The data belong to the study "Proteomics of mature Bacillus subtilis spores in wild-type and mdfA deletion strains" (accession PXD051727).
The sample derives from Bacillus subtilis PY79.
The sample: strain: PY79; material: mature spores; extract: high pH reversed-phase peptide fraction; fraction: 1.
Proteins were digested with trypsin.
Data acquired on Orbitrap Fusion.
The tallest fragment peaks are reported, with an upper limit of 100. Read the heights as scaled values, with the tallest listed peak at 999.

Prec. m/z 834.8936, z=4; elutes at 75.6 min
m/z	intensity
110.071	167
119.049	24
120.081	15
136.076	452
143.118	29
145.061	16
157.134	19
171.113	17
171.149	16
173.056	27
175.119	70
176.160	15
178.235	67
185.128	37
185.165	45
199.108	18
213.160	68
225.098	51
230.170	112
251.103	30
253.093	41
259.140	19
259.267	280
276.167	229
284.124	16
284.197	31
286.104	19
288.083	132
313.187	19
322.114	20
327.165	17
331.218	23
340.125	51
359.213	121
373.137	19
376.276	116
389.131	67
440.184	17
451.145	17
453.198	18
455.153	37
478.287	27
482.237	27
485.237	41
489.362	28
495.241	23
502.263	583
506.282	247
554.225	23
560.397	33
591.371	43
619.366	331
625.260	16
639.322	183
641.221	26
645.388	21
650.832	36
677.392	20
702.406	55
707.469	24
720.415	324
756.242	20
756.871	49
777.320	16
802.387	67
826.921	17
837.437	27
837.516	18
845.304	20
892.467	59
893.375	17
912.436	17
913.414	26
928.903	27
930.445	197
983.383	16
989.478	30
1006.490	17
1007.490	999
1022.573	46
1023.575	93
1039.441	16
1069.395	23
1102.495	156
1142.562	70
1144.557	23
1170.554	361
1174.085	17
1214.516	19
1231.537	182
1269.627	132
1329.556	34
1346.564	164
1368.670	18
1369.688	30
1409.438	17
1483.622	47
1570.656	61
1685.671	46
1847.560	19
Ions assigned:
| m/z | ion |
|---|---|
| 110.071 | imm(H) |
| 120.081 | imm(F) |
| 136.076 | imm(Y) |
| 143.118 | internal AV-CO |
| 145.061 | internal N(deam)G-CO |
| 157.134 | internal LA-CO |
| 171.113 | internal AV |
| 173.056 | internal N(deam)G |
| 175.119 | y1 |
| 185.128 | internal LA |
| 185.165 | internal VL-CO |
| 213.160 | internal VL |
| 225.098 | internal SH |
| 230.170 | whole tag |
| 253.093 | internal HD |
| 259.140 | y2-NH3 |
| 276.167 | y2 |
| 284.197 | internal VLA |
| 288.083 | internal N(deam)GD |
| 322.114 | internal DSH-H2O |
| 331.218 | a1 |
| 340.125 | internal DSH |
| 359.213 | b1 |
| 389.131 | internal TN(deam)GD |
| 451.145 | internal N(deam)GDY |
| 455.153 | internal DSHD |
| 478.287 | a2 |
| 485.237 | y4-NH3 |
| 502.263 | y4 |
| 506.282 | b2 |
| 591.371 | a3 |
| 619.366 | b3 |
| 639.322 | y5 |
| 702.406 | b4-H2O |
| 720.415 | b4 |
| 777.320 | y13-NH3²⁺ |
| 802.387 | y6 |
| 892.467 | b6 |
| 912.436 | y7-H2O |
| 913.414 | y7-NH3 |
| 930.445 | y7 |
| 989.478 | b7-H2O |
| 1007.490 | b7 |
| 1102.495 | y9 |
| 1142.562 | a8 |
| 1170.554 | b8 |
| 1214.516 | y10-NH3 |
| 1231.537 | y10 |
| 1269.627 | b9 |
| 1346.564 | y11 |
| 1483.622 | y12 |
| 1570.656 | y13 |
| 1685.671 | y14 |
ID: (tmt)-EFITN(deam)GDYVVLAVDSHDEGDQYHPETR
Match confidence: probable, 95%
Molecular formula: C143[13C]4H215N36[15N]O52
Precursor mass error: +0.9 ppm
Intensity explained: 81%
Cleavages seen: 20 of 26
Protein match: Uncharacterized isochorismatase family protein PncA (pncA, O32091)
Species: Bacillus subtilis